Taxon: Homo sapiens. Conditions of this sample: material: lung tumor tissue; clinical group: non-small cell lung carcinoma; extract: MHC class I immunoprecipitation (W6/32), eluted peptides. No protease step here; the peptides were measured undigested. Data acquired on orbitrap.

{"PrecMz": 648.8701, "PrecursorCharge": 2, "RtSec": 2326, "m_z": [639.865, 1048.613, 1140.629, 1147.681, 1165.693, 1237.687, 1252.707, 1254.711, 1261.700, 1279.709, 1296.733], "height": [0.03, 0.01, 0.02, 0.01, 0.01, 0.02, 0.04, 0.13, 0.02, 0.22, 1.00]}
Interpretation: RPRPGTGLGRVM
Match probability: 0.90
Alternative assignments: none
PTMs: none | Theoretical neutral mass: 1295.7245 Da | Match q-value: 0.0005 | Species: Homo sapiens | Stretches of unproven order: P2-R10
Peak assignments: 639.865 parent-H2O 2+ | 1048.613 b10 | 1140.629 y11 | 1147.681 b11 | 1296.733 parent